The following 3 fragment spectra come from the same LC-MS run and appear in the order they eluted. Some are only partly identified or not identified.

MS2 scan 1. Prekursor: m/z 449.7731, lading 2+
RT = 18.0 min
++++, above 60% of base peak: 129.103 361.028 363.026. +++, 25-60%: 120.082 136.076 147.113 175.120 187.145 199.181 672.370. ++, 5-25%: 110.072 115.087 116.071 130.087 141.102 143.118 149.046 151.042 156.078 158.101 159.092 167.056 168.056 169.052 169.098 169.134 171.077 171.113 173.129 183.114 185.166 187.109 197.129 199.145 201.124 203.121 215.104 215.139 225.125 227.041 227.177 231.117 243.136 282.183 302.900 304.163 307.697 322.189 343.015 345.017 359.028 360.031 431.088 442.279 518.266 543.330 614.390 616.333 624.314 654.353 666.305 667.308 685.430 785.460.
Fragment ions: y1+ 175.120; y4+ 442.279; y5+ 543.330; y6+ 672.370; y7+ 785.460; b2+ 227.177; a2+ 199.181
Top hit: IIETPGIR
Estimated confidence: 85%
Other contenders: another sequence or form 15%
Taxon: Homo sapiens

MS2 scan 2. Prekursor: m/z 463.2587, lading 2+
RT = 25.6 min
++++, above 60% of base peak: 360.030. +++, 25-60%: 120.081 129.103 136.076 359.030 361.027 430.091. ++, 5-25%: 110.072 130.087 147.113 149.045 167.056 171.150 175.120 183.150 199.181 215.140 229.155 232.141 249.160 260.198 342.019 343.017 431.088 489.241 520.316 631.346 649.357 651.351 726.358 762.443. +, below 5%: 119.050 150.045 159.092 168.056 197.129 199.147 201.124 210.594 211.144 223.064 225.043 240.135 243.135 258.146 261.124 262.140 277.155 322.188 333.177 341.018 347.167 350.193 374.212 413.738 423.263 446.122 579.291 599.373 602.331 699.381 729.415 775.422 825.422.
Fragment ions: y1+ 147.113; y2+ 260.198; y4+ 520.316; y5+ 649.357; b2+ 277.155; y1-H2O+ 129.103; y1-NH3+ 130.087; y5-H2O+ 631.346; a2+ 249.160; internal M[Oxidation]IL 374.212; imm Y 136.076
Top hit: LYEM[Oxidation]ILK
Estimated confidence: 45%
Other contenders: YIM[Oxidation]LEIK 10%; another sequence or form 45%
Another sequence also explains some of the peaks.

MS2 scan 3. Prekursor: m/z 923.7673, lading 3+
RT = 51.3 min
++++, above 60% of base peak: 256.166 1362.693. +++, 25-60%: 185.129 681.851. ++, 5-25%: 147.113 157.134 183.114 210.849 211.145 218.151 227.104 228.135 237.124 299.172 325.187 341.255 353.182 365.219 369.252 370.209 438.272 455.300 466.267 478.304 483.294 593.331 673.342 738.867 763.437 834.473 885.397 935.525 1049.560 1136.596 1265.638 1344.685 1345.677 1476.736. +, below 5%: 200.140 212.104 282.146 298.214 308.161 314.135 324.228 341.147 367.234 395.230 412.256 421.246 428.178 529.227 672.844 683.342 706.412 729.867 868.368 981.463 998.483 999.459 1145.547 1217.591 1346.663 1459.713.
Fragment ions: no ion series assigned
Top hit: no reliable match

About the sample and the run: The sample comes from Homo sapiens. Digested with trypsin. Instrument of acquisition: Orbitrap Fusion Lumos.